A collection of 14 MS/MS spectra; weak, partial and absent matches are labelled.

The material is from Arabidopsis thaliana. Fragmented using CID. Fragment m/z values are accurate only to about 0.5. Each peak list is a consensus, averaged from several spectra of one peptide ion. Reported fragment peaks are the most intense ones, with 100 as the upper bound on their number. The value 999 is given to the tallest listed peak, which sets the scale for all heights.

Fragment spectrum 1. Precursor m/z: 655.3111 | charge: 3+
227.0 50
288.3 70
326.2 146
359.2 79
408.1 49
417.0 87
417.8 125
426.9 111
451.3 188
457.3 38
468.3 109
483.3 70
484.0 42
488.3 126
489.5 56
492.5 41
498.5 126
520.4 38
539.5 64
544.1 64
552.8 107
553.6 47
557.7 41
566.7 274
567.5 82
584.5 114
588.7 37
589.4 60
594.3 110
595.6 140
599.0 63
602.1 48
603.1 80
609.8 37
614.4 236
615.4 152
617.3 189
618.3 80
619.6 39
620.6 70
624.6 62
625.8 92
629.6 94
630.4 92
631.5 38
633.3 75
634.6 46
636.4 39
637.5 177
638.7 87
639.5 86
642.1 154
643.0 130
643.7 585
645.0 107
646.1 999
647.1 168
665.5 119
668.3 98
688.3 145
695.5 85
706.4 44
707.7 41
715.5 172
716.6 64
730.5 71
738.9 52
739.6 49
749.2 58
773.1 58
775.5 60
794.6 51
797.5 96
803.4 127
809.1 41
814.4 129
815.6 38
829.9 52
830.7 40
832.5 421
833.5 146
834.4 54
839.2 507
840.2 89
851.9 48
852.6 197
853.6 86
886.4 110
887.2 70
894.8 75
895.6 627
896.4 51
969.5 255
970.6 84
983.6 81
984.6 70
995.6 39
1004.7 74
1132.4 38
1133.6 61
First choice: (+304.21)-YAEEN(+0.98)GYGSAEEAIR (confidence 0.99)
Identified fragments: {"y2": 288.3, "y3": 359.2, "y4": 488.3, "y5": 617.3, "y6": 688.3, "y7": 775.5, "y8": 832.5, "y8²⁺": 417.0, "y9": 995.6, "y9²⁺": 498.5, "y11²⁺": 584.5, "b1": 468.3, "b2": 539.5, "b3": 668.3, "b4": 797.5, "b6": 969.5, "b7": 1132.4, "b7²⁺": 566.7, "b8²⁺": 595.6, "b12²⁺": 803.4, "b13²⁺": 839.2, "b14²⁺": 895.6, "b10-H2O²⁺": 665.5, "b14-H2O²⁺": 886.4, "y4 M+1": 489.5, "y5 M+1": 618.3, "y8 M+1": 833.5, "b6 M+1": 970.6}

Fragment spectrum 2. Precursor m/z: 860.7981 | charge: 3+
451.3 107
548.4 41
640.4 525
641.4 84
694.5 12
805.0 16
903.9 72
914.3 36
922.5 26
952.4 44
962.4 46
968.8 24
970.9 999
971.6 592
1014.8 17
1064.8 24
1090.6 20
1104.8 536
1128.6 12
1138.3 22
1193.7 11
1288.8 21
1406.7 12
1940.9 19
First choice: (+304.21)-ELDLFASLVNC(+57.02)FNLPGLPTR (confidence 0.90)
Identified fragments: {"y6": 640.4, "y11": 1288.8, "y16²⁺": 903.9, "b5": 922.5, "b8": 1193.7, "b10": 1406.7, "b13²⁺": 914.3, "b14": 1940.9, "b14²⁺": 970.9, "b17²⁺": 1104.8, "y6 M+1": 641.4}

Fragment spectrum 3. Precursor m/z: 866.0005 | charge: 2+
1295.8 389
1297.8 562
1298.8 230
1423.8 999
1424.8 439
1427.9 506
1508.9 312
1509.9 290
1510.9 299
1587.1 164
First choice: (+304.21)-EAFYLGPPTK(+304.21) (confidence 0.60); else other (confidence 0.40)
Identified fragments: {"y9": 1297.8, "y9 M+1": 1298.8}

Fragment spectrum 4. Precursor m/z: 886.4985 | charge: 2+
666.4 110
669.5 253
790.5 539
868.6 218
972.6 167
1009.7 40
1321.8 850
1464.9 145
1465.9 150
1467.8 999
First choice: (+304.21)-GLSDLVTDTDK(+304.21) (confidence 0.60); else other (confidence 0.40)
Identified fragments: {"b5": 790.5, "b10": 1321.8, "b7-H2O": 972.6}

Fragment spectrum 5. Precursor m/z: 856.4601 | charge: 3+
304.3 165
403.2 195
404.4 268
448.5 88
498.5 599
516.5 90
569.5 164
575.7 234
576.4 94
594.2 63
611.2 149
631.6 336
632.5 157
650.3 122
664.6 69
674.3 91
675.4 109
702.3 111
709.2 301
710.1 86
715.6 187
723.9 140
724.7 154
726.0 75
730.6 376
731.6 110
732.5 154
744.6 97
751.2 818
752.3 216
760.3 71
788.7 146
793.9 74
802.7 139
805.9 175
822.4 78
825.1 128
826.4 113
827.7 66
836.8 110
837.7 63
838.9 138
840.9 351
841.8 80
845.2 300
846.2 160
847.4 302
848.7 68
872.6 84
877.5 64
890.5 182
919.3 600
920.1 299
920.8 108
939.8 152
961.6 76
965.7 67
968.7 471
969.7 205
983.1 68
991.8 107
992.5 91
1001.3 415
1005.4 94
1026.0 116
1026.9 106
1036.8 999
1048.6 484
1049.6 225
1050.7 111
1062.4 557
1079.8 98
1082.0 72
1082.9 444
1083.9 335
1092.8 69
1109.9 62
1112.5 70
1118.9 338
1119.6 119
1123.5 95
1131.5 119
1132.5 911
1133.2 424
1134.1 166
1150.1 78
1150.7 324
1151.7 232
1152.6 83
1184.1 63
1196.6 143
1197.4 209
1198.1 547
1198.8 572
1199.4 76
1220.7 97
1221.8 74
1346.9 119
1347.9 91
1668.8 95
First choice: (+304.21)-IVLDGYN(+0.98)APVTAGNFVDLVER (confidence 0.90); else (+304.21)-IVLDGYNAPVTAGN(+0.98)FVDLVER (confidence 0.10)
Identified fragments under the best match: {"y2": 304.3, "y3": 403.2, "y4": 516.5, "y5": 631.6, "y6": 730.6, "y7": 877.5, "y8": 991.8, "y9": 1048.6, "y11": 1220.7, "y11²⁺": 611.2, "y13²⁺": 709.2, "y14²⁺": 744.6, "y19²⁺": 1026.0, "b5": 802.7, "b6": 965.7, "b18²⁺": 1082.9, "b19²⁺": 1132.5, "b20²⁺": 1197.4, "y5 M+1": 632.5, "y6 M+1": 731.6, "y9 M+1": 1049.6, "y11 M+1": 1221.8}

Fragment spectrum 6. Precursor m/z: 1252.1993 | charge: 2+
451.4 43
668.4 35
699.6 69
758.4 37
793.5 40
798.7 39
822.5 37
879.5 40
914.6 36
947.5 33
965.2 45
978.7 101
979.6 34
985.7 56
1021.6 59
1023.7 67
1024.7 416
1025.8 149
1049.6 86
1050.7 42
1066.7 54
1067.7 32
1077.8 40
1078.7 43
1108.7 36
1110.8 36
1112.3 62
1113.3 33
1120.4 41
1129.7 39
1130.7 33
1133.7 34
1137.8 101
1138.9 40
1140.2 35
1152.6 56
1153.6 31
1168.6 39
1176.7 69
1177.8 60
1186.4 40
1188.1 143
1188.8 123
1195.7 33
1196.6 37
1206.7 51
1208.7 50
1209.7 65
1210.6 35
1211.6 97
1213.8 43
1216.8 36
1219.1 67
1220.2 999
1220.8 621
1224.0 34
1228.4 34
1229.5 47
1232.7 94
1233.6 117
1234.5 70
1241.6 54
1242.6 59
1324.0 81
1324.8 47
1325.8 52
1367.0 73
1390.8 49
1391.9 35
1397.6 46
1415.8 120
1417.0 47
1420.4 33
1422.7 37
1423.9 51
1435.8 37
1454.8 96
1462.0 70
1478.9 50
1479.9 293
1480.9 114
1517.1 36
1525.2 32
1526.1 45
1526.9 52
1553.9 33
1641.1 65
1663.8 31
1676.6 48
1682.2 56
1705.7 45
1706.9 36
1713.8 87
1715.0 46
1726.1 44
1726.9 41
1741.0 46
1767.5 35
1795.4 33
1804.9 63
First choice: (+304.21)-WAM(+15.99)LGVAGM(+15.99)LLPEVFTK(+304.21) (confidence 0.80); else (+304.21)-W(+15.99)AMLGVAGM(+15.99)LLPEVFTK(+304.21) (confidence 0.20)
Identified fragments under the best match: {"y1": 451.4, "y4": 798.7, "y6": 1024.7, "y7": 1137.8, "y10": 1454.8, "y11": 1526.1, "y13": 1682.2, "b4": 822.5, "b5": 879.5, "b6": 978.7, "b7": 1049.6, "b10": 1367.0, "b11": 1479.9, "b14": 1804.9, "y8-H2O": 1232.7, "b11-H2O": 1462.0, "b6 M+1": 979.6, "y6 M+1": 1025.8, "b7 M+1": 1050.7, "y7 M+1": 1138.9, "b11 M+1": 1480.9, "y11 M+1": 1526.9}

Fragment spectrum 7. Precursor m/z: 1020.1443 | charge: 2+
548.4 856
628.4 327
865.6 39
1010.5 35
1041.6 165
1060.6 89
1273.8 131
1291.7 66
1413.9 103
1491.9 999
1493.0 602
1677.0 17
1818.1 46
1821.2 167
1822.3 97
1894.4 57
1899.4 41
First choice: (+304.21)-PLLGC(+57.02)TIK(+304.21)PK(+304.21) (confidence 0.60); else other (confidence 0.40)
Identified fragments: {"y2": 548.4, "b3": 628.4, "b8": 1491.9, "b7-H2O": 1041.6, "b8 M+1": 1493.0}

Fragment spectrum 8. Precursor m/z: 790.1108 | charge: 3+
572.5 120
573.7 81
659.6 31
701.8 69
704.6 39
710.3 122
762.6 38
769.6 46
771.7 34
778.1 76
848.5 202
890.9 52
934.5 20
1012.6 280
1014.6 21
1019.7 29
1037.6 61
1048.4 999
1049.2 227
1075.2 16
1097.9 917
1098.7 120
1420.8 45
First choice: (+304.21)-LFQENTPSVVYITNLAVR (confidence 0.60); else other (confidence 0.40)
Identified fragments: {"y5": 572.5, "b6": 1037.6, "b10²⁺": 710.3, "b12²⁺": 848.5, "b15²⁺": 1012.6, "b16²⁺": 1048.4, "b17²⁺": 1097.9, "y7-NH3": 769.6, "b6-H2O": 1019.7}

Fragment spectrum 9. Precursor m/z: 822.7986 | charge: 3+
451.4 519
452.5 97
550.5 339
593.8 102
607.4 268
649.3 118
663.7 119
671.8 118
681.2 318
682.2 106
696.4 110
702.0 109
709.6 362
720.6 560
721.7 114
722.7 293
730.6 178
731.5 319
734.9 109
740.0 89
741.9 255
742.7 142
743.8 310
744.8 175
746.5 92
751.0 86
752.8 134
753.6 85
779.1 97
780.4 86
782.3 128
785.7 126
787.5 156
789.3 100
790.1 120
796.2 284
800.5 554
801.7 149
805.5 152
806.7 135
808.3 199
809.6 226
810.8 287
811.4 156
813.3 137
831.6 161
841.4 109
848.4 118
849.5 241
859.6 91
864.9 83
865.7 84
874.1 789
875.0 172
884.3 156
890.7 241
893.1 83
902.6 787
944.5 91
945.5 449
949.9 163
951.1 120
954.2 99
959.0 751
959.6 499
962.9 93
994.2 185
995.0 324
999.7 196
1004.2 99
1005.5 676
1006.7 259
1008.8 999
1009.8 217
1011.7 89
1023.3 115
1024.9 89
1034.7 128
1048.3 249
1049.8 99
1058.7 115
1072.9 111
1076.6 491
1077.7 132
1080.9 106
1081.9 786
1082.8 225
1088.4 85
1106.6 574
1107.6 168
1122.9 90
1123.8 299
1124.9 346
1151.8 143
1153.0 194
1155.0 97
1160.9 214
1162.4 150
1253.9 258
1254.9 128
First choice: (+304.21)-GSLGSAIDAHFGSLEGLVK(+304.21) (confidence 0.99)
Identified fragments: {"y1": 451.4, "y2": 550.5, "y3": 663.7, "y4": 720.6, "y5": 849.5, "y7": 1049.8, "y8": 1106.6, "y9": 1253.9, "y11²⁺": 731.5, "y12²⁺": 789.3, "b7": 890.7, "b8": 1005.5, "b9": 1076.6, "b10²⁺": 607.4, "b11²⁺": 681.2, "b12²⁺": 709.6, "b14²⁺": 809.6, "b15²⁺": 874.1, "b16²⁺": 902.6, "b17²⁺": 959.0, "b18²⁺": 1008.8, "y1 M+1": 452.5, "y4 M+1": 721.7, "b8 M+1": 1006.7, "b9 M+1": 1077.7, "y8 M+1": 1107.6, "y9 M+1": 1254.9}

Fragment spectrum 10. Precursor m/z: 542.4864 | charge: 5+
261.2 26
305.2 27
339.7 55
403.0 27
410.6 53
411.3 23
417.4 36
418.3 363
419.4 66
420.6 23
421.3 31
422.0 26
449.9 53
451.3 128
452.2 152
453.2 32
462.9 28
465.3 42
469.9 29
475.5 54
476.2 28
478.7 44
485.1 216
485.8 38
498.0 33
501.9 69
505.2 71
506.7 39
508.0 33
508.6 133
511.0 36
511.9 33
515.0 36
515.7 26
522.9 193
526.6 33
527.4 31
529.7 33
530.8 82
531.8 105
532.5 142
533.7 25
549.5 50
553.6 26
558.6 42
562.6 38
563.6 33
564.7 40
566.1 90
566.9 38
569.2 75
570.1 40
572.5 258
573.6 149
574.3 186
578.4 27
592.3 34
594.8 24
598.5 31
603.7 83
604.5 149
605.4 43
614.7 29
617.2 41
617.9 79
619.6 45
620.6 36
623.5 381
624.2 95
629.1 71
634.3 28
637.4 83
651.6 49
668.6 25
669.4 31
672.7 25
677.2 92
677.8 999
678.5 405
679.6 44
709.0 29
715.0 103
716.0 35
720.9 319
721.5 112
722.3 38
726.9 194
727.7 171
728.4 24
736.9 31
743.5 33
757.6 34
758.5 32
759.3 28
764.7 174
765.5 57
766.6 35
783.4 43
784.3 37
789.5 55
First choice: (+304.21)-LMEYGNMLVM(+15.99)EQENVK(+304.21)R (confidence 0.99)
Identified fragments: {"y8³⁺": 452.2, "y9²⁺": 726.9, "y9³⁺": 485.1, "y10³⁺": 522.9, "y13³⁺": 623.5, "y15³⁺": 720.9, "y16³⁺": 764.7, "b1": 418.3, "y8²⁺ or y14³⁺": 677.8, "b9²⁺ or b3": 678.5, "b1 M+1": 419.4}

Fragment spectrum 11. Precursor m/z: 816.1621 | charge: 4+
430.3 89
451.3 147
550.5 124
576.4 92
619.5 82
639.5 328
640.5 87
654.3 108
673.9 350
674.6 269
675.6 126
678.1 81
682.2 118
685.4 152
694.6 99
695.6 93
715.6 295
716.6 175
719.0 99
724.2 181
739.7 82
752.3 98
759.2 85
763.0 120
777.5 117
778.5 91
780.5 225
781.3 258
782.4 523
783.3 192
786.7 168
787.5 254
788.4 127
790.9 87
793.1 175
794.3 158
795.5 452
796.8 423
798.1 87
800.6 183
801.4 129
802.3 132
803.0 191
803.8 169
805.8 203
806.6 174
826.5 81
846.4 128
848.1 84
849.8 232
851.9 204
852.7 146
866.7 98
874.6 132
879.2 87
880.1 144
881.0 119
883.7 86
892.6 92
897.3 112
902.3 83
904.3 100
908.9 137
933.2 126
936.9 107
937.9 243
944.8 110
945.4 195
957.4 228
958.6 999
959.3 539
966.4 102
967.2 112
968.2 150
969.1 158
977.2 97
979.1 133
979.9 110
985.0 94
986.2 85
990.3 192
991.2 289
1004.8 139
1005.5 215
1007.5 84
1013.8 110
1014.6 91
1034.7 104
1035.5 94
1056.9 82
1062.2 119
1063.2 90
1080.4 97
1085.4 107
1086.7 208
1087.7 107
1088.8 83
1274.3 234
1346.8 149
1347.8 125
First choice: (+304.21)-AAVSGAADGMGLGNILGRPGTGGMMPGMPGTR (confidence 0.90)
Identified fragments: {"y4": 430.3, "y8": 846.4, "y14²⁺": 673.9, "y16²⁺": 780.5, "y20²⁺": 979.1, "b15²⁺": 795.5, "b16²⁺": 851.9, "b18²⁺": 958.6, "b25²⁺": 1274.3, "y9-H2O": 959.3, "y21²⁺ or b20²⁺": 1035.5}

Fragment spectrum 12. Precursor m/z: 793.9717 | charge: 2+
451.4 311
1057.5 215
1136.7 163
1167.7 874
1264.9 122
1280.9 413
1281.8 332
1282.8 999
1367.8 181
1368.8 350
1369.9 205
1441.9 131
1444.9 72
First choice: (+304.21)-LIDQFTNK(+304.21) (confidence 0.60); else other (confidence 0.40)
Identified fragments: {"y1": 451.4, "b7": 1136.7}

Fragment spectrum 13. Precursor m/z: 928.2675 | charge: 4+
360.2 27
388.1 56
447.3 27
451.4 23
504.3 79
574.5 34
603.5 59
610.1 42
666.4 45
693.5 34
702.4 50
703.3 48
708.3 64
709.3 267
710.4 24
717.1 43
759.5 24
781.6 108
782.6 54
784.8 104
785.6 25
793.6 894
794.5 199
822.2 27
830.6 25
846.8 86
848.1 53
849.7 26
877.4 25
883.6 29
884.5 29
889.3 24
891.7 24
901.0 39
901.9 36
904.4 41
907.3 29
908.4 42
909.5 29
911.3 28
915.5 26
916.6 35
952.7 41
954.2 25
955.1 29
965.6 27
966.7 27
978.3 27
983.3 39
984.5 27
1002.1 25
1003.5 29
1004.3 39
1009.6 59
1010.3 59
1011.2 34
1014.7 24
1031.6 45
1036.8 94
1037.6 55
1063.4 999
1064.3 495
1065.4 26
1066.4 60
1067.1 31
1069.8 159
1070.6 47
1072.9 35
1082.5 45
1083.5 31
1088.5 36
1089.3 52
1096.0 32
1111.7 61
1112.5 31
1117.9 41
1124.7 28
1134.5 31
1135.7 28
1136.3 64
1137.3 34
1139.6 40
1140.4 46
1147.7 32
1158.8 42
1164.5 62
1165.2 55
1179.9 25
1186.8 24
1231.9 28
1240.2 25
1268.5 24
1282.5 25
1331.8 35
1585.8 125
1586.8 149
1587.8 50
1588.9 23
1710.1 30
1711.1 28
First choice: (+304.21)-VVMATDLLALTM(+15.99)LK(+304.21)PPGEFGADIVVGSGQR (confidence 0.90)
Identified fragments: {"y3": 360.2, "y4": 447.3, "y5": 504.3, "y7": 702.4, "y16": 1585.8, "y16²⁺": 793.6, "y17²⁺": 1009.6, "b8": 1147.7, "b10": 1331.8, "b14²⁺": 1063.4, "b15²⁺": 1111.7, "b12-H2O²⁺": 781.6, "y16-H2O²⁺ or y16-NH3²⁺": 784.8, "y16 M+1": 1586.8}

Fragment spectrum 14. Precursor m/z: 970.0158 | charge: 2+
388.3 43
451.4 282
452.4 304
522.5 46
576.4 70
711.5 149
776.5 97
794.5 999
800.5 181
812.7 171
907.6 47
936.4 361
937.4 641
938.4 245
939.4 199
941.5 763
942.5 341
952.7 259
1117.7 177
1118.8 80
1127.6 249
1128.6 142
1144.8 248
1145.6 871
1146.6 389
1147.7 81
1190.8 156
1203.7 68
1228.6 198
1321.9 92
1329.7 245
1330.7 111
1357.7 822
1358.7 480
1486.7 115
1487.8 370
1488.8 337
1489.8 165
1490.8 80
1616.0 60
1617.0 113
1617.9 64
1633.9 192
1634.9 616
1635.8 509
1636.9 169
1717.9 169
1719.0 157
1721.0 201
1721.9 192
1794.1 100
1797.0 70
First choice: (+304.21)-FSATTFWPDMK(+304.21) (confidence 0.99)
Identified fragments: {"y1": 451.4, "y4": 794.5, "y6": 1127.6, "y7": 1228.6, "y8": 1329.7, "y10": 1487.8, "b1": 452.4, "b4": 711.5, "b7": 1145.6, "b9": 1357.7, "y4-H2O": 776.5, "y6 M+1": 1128.6, "b7 M+1": 1146.6, "y8 M+1": 1330.7, "b9 M+1": 1358.7}